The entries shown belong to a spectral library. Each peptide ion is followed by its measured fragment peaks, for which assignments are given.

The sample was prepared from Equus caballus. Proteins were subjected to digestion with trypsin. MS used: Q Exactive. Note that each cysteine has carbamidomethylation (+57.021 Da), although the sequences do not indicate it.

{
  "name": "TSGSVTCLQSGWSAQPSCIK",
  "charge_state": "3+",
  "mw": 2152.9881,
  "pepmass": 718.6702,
  "mzs": [159.092, 458.272, 604.312, 130.065, 127.087, 155.081, 938.457, 1098.488, 890.443, 101.071, 775.394, 715.345, 161.092, 147.113, 345.122, 189.087, 327.113, 341.161, 129.102, 133.043, 803.405, 231.097, 420.228, 216.098, 262.085, 175.119, 302.659, 170.097, 1284.565, 458.206, 315.130, 159.077, 246.127, 507.261, 132.081, 136.076, 367.197, 358.186, 187.086, 203.102, 200.103, 130.086, 171.076, 714.357, 274.121, 273.122, 226.118, 185.092, 131.081, 256.144, 414.198, 228.097, 345.141, 145.061, 428.178, 116.071, 333.140, 1133.536, 674.347, 1221.572, 143.081, 156.077, 1220.568, 331.140],
  "intensities": [1.00, 0.89, 0.88, 0.46, 0.38, 0.30, 0.27, 0.27, 0.25, 0.19, 0.18, 0.16, 0.16, 0.15, 0.14, 0.14, 0.14, 0.13, 0.13, 0.13, 0.12, 0.12, 0.11, 0.11, 0.11, 0.10, 0.10, 0.10, 0.10, 0.10, 0.10, 0.09, 0.09, 0.09, 0.08, 0.08, 0.08, 0.08, 0.08, 0.07, 0.07, 0.07, 0.07, 0.07, 0.07, 0.07, 0.07, 0.07, 0.07, 0.06, 0.06, 0.06, 0.06, 0.06, 0.06, 0.06, 0.06, 0.06, 0.06, 0.05, 0.05, 0.05, 0.05, 0.05],
  "annotation": ["immonium W", "", "y5", "", "", "", "", "", "y8", "immonium Q", "", "y6-NH3", "a2", "y1", "internal PSC", "b2", "internal PSC-H2O", "", "y1-H2O", "immonium C(cam)", "y7", "", "y3", "", "", "", "y5 2+", "", "", "internal PSCI", "b4-H2O", "", "", "y4", "", "", "", "", "", "", "", "y1-NH3", "b2-H2O", "y6-H2O", "", "internal QSG", "", "", "", "", "b5-H2O", "b3-H2O", "", "", "", "", "b4", "y10", "", "y11 iso1", "", "", "y11", "internal SGW"]
}
ID confidence: 0.99

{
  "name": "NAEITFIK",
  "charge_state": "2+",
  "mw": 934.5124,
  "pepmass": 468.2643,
  "mzs": [158.092, 147.113, 120.081, 110.072, 141.066, 129.102, 260.197, 508.313, 130.086, 186.087, 102.055, 249.123, 621.398, 169.061, 407.265, 113.071, 326.170, 660.404, 750.440, 344.199, 131.118, 136.076, 281.077, 315.130, 215.139, 203.139, 197.129, 233.165, 114.092, 221.129, 213.098, 175.119, 732.427, 173.092, 243.134, 473.240, 256.092, 308.160, 159.076, 831.461, 115.050, 324.156, 362.207, 201.087, 344.180, 559.357, 460.288, 491.249, 635.278, 416.234, 238.082, 156.077, 445.248, 274.122, 820.434, 185.165, 173.129, 544.275, 407.192, 477.197, 298.103, 253.081, 213.159, 187.108],
  "intensities": [1.00, 0.59, 0.54, 0.52, 0.51, 0.51, 0.40, 0.37, 0.35, 0.34, 0.31, 0.29, 0.27, 0.27, 0.26, 0.25, 0.24, 0.24, 0.19, 0.19, 0.19, 0.19, 0.18, 0.17, 0.17, 0.16, 0.16, 0.15, 0.15, 0.14, 0.14, 0.13, 0.12, 0.11, 0.11, 0.11, 0.10, 0.10, 0.10, 0.10, 0.10, 0.09, 0.09, 0.09, 0.09, 0.08, 0.08, 0.08, 0.08, 0.08, 0.08, 0.07, 0.07, 0.07, 0.06, 0.06, 0.06, 0.06, 0.06, 0.05, 0.05, 0.05, 0.05, 0.05],
  "annotation": ["a2", "y1", "immonium F", "", "", "y1-H2O", "y2", "y4", "y1-NH3", "b2", "immonium E", "internal TF", "y5", "b2-NH3", "y3", "", "internal EIT-H2O", "", "y6", "internal ITF-H2O", "", "", "", "b3", "internal IT", "", "internal IT-H2O", "", "", "internal TF-CO", "", "", "y6-H2O", "internal AE-CO", "internal EI", "", "", "", "", "", "", "", "internal ITF", "internal AE", "internal EIT", "", "", "internal EITF", "", "", "", "", "", "", "", "", "", "", "", "", "b3-NH3", "", "", ""]
}
ID confidence: 0.99